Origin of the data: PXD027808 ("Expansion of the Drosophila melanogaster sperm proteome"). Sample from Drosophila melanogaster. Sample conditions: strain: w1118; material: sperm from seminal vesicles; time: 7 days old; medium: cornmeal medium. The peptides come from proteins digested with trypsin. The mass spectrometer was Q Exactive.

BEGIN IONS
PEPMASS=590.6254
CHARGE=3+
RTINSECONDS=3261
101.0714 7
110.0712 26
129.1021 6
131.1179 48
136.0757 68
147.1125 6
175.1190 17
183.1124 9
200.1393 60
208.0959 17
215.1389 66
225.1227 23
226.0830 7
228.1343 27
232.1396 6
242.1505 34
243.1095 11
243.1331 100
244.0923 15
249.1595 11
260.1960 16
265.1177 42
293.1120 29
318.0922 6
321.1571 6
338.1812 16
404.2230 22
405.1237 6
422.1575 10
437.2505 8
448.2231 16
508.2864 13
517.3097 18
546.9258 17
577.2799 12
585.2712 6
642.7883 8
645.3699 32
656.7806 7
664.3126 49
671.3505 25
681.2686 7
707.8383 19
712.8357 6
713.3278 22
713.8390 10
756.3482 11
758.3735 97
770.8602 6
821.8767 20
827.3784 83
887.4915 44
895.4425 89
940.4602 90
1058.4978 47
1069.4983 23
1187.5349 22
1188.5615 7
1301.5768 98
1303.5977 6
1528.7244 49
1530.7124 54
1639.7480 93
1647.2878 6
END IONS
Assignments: 175.1190 [y1+], 338.1812 [y2+], 437.2505 [y3+], 508.2864 [y4+], 671.3505 [y5+], 758.3735 [y6+], 895.4425 [y7+], 448.2231 [y7++], 1058.4978 [y8+], 1187.5349 [y9+], 1301.5768 [y10+], 707.8383 [y11++], 1528.7244 [y12+], 242.1505 [b2+], 321.1571 [y2-NH3+], 585.2712 [y9-H2O++], 642.7883 [y10-NH3++], 756.3482 [y12-NH3++], 1639.7480 [y13-NH3+], 225.1227 [b2-NH3+], 200.1393 [internal NI-CO], 226.0830 [internal NE-H2O], 228.1343 [internal NI], 243.1095 [internal QN], 244.0923 [internal NE], 101.0714 [immonium Q], 110.0712 [immonium H], 136.0757 [immonium Y]
Suggested sequence: IQNINEYHSYAVYR
Match confidence: 99%
Theoretical neutral mass: 1768.8533 Da; Precursor mass error: +0.6 ppm; Bonds covered: 12 of 13; Measured neutral mass: 1768.854 Da; Stretches of unproven order: I1-Q2
Likely also present: YEELQITAGR (2+, m/z 590.30): 232.1396 [y2+], 293.1120 [b2+], 404.2230 [y4+], 422.1575 [b3+], 517.3097 [y5+], 645.3699 [y6+], 887.4915 [y8+]